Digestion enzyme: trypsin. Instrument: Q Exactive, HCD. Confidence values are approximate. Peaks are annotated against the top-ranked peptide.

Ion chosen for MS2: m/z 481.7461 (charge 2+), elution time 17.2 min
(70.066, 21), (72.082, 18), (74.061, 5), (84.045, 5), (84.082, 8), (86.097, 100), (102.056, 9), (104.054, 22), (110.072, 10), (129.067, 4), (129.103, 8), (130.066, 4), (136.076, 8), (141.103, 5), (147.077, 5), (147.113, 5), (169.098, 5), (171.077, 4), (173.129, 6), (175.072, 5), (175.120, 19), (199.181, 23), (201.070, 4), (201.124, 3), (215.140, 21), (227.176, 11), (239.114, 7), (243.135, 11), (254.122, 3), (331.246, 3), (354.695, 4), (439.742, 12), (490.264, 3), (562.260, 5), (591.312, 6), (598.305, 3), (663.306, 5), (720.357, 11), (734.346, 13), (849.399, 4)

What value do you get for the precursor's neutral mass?
A neutral mass of 961.478 Da follows from (m/z − 1.00728) × 2.

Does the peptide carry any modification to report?
No modification to report.

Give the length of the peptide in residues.
8 residues long.

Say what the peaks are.
y1+ +R (175.120) | y4+ +SVE (490.264) | y5+ +T (591.312) | y6+ +E (720.357) | y7+ +E (849.399) | b2+ +LE (243.135) | a2+ (215.140) | imm. V (72.082) | imm. T (74.061) | imm. E-H2O (84.045) | imm. L/I (86.097) | imm. E (102.056)

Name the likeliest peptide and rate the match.
LEETSVER
Certainty: 0.99